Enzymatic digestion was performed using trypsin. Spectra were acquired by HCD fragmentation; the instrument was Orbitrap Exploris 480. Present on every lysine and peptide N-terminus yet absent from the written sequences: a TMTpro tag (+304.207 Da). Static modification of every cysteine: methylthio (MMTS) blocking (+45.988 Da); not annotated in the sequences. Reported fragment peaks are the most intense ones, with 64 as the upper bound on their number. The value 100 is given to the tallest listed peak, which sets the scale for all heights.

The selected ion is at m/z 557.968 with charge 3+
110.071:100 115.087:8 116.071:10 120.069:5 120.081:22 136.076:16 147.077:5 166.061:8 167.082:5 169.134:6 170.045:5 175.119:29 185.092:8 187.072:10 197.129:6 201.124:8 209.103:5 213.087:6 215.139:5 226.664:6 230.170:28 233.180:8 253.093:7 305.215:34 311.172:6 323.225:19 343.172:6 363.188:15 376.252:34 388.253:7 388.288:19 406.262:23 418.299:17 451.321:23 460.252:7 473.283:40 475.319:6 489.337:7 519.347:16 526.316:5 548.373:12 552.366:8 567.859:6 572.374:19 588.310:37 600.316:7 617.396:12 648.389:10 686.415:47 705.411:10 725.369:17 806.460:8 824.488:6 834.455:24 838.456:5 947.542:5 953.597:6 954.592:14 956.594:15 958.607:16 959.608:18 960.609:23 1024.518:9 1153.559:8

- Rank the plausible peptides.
    TLEGELHDLRGQ 99%

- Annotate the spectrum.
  [(110.071, "imm H"), (473.283, "y4"), (588.310, "y5"), (305.215, "tag ion"), (834.455, "b5"), (406.262, "b1"), (725.369, "y6"), (519.347, "b2"), (363.188, "y6^2+"), (648.389, "b3"), (705.411, "b4"), (187.072, "y2-NH3"), (1024.518, "y9"), (1153.559, "y10"), (806.460, "a5"), (600.316, "b8^2+"), (343.172, "y3-NH3"), (838.456, "y7"), (947.542, "b6"), (147.077, "y1")]

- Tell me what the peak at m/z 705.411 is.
  Identity of m/z 705.411: b4 - the first 4 residues (TLEG), charge 1+.